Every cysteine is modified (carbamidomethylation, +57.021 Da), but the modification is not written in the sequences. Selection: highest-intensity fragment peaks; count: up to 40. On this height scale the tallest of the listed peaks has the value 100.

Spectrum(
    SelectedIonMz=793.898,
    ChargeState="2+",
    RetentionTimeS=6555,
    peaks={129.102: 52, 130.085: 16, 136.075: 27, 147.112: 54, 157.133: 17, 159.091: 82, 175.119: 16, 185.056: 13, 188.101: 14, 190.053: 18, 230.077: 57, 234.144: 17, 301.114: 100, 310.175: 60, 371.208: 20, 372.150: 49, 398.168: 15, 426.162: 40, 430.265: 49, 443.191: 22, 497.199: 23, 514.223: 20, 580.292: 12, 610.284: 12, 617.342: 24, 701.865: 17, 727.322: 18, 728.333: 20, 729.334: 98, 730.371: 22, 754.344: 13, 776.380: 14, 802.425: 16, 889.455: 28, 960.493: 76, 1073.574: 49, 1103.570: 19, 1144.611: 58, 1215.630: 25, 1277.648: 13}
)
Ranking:
  DNAAAALASGQHAVYK (confidence 0.98)
Modifications: none
Elemental formula: C68H107N21O23
Bonds covered: 11 of 15
Protein: enoyl-CoA hydratase (TRIADDRAFT_58079, B3S2M5)
Position in protein: 363-378
Measured neutral mass: 1585.781 Da
Peak annotations:
y1	147.112
y2	310.175
y5	617.342
y7	802.425
y8	889.455
y9	960.493
y10	1073.574
y11	1144.611
y12	1215.630
b2	230.077
b3	301.114
b4	372.150
b5	443.191
b6	514.223
b14	1277.648
y1-H2O	129.102
y1-NH3	130.085
b5-NH3	426.162
b6-NH3	497.199
b7-NH3	610.284
Imm-Y	136.075

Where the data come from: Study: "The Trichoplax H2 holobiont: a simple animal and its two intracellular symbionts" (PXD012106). Species: Trichoplax sp. H2. The peptides result from digestion with trypsin. Instrument: Q Exactive, HCD.